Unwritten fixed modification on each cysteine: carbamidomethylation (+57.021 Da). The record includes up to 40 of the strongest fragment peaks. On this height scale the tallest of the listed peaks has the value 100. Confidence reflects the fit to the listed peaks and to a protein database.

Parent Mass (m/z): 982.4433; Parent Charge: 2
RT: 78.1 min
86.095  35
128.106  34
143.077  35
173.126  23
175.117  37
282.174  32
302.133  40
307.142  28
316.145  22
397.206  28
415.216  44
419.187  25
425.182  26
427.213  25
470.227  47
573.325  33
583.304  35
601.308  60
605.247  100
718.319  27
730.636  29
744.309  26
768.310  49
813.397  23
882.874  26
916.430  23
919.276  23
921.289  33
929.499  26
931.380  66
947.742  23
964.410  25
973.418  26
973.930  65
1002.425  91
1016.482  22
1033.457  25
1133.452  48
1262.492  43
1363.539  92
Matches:
1. LSVDSVTEMAYYADEDR - 99%
PTMs: none | Calculated mass: 1962.8517 Da | Error: +10.4 ppm | Explained intensity: 65% | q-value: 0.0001 | Protein: ATPase involved in flagella biogenesis (HFX_0016, I3R0K0) | Residues: 120-136 | Measured neutral mass: 1962.872 Da | Residues whose order the peaks leave open: L1-D4, S5-V6, A13-D14, E15-D16
Fragment assignments:
86.095  35 immonium L/I
128.106  34 n/a
143.077  35 n/a
173.126  23 a2
175.117  37 y1
282.174  32 b3-H2O
302.133  40 internal-SVD
307.142  28 n/a
316.145  22 n/a
397.206  28 b4-H2O
415.216  44 b4
419.187  25 y3
425.182  26 n/a
427.213  25 n/a
470.227  47 n/a
573.325  33 a6
583.304  35 b6-H2O
601.308  60 b6
605.247  100 y5
718.319  27 n/a
730.636  29 n/a
744.309  26 n/a
768.310  49 y6
813.397  23 b8-H2O
882.874  26 n/a
916.430  23 n/a
919.276  23 n/a
921.289  33 n/a
929.499  26 n/a
931.380  66 y7
947.742  23 n/a
964.410  25 n/a
973.418  26 p-H2O^2+
973.930  65 p-NH3^2+
1002.425  91 y8
1016.482  22 n/a
1033.457  25 n/a
1133.452  48 y9
1262.492  43 y10
1363.539  92 y11

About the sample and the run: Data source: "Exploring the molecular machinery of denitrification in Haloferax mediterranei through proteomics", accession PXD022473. The sample material stems from Haloferax mediterranei ATCC 33500. Conditions of this sample: strain: R-4 (ATCC 33500); material: membrane fraction (detergent micelles); genotype: wild type; treatment: anaerobic with 50 mM nitrate (denitrifying); time: 6 days anaerobic incubation; medium: 20% salt water with 0.5% yeast extract; extract: Triton X-100 solubilised membrane proteins; method: reversed-phase peptide LC, positive ESI QTOF, Auto MS/MS. The peptides come from proteins digested with trypsin. Frag. method: CID.